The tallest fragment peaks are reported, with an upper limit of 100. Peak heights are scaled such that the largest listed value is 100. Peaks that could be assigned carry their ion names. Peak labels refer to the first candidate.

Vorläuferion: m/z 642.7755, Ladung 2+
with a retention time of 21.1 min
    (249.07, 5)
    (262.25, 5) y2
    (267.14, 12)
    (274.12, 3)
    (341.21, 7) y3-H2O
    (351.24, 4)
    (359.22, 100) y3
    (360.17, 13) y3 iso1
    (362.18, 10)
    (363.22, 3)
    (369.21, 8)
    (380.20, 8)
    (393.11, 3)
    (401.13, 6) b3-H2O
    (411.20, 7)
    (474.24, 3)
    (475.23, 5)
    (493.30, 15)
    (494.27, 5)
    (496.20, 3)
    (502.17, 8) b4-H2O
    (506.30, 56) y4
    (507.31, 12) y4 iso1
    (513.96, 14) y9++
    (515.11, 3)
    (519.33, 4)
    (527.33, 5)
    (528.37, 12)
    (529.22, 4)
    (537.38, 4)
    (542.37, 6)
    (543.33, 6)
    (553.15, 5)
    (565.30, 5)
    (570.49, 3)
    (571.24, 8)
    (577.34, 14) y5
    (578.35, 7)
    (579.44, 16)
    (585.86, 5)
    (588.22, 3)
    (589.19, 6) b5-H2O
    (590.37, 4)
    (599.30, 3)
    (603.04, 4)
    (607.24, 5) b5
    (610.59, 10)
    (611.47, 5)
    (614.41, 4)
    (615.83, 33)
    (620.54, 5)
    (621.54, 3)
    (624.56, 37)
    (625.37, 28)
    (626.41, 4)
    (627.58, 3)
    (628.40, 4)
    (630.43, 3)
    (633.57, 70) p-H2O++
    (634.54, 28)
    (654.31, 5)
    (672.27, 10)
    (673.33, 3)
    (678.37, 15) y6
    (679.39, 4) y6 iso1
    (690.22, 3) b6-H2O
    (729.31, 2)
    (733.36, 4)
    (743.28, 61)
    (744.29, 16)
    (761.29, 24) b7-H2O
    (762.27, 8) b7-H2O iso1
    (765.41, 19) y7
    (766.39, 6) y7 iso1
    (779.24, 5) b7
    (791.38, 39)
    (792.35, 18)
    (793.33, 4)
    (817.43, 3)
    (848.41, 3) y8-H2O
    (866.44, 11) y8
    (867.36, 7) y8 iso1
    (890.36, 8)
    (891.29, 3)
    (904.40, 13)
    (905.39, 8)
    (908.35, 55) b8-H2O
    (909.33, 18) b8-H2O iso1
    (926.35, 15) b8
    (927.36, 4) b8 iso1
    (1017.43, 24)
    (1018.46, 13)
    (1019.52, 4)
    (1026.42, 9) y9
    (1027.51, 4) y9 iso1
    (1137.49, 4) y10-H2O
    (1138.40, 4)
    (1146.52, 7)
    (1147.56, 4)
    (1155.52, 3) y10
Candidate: EEC[Carbamidomethyl]TSTAFPDK - 0.99
PTMs: carbamidomethylation on C3
Formula: C53H81N13O22S
Theoretical neutral mass: 1283.5340 Da
Precursor error: +1.9 ppm
Intensity explained: 46%
Bonds covered: 9 of 10
Observed mass: 1283.536 Da
Specificity: one end was not made by the enzyme
Order not fixed by the main ion series: D10-K11

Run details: Conditions of this sample: run type: standard; material: synthetic tryptic peptide pool. The measurements used Orbitrap Fusion ETD as the mass spectrometer and CID for fragmentation. Expect fragment mass errors of up to 0.5 m/z. Sample: chemically synthesised peptides.